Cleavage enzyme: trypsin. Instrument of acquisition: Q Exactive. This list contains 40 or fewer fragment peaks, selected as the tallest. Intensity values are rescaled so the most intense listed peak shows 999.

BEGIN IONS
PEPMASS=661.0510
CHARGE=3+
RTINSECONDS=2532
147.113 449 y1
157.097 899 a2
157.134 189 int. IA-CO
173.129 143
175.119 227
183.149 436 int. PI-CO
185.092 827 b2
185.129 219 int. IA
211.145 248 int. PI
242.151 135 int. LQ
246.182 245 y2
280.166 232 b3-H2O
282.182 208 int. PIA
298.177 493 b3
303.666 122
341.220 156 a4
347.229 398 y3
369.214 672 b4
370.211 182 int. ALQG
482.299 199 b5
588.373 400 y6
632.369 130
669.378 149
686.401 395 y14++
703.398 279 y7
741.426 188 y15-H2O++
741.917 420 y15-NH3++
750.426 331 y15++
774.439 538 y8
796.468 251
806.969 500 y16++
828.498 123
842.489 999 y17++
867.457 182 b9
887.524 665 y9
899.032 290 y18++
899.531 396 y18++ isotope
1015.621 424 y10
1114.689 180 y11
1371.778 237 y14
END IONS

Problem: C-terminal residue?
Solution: Residue: lysine (K).

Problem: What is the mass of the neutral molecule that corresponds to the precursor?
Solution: The value is 1980.131 Da, the product of (m/z − 1.00728) and 3.

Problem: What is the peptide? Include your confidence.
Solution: SPIALQGAEVKLADGAITVK (near certain)

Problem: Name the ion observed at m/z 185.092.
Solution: Identity of m/z 185.092: b2 - the first 2 residues (SP), charge 1+.

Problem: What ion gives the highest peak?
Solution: The identity of the m/z 842.489 peak is y17++: the last 17 residues (ALQGAEVKLADGAITVK), charge 2+.